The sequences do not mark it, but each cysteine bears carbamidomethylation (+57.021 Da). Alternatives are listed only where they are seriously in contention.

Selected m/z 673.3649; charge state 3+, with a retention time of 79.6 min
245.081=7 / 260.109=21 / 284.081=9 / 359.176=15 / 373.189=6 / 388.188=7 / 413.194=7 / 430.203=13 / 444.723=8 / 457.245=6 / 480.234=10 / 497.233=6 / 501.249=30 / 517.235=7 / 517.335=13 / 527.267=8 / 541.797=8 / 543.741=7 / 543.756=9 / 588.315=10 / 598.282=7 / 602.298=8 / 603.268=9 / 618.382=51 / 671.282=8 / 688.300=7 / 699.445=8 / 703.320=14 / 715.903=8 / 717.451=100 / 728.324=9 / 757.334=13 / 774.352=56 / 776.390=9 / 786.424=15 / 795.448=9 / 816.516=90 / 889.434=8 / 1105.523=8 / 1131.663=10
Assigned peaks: y5 = 517.335 | y6 +T = 618.382 | y7 +V = 717.451 | y8 +V = 816.516 | y11 +SEV = 1131.663 | y14(2+) +N[+0.9840]AL = 715.903 | b2 +MQ = 260.109 | b3 +V = 359.176 | b4 +A = 430.203 | b5 +A = 501.249 | b7 +SN[+0.9840] = 703.320 | b8 +A = 774.352 | y7-H2O = 699.445 | y16-NH3(2+) = 786.424 | b8-NH3 = 757.334
Proposed sequence: MQVAASN[+0.9840]ALSEVVVTSLGIK (good, 95%)
Modified residues: deamidation on N7 | Elemental formula: C87H152N22O30S | Error: -1.8 ppm | Matched intensity: 70% | Measured neutral mass: 2017.073 Da | Order taken from the database: M1-Q2, S10-V12, S16-K20

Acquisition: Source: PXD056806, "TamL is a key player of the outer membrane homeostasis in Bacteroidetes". Organism(s): Flavobacterium johnsoniae. Sample details: medium: CYE medium. Cleavage enzyme: trypsin. The instrument was timsTOF Pro.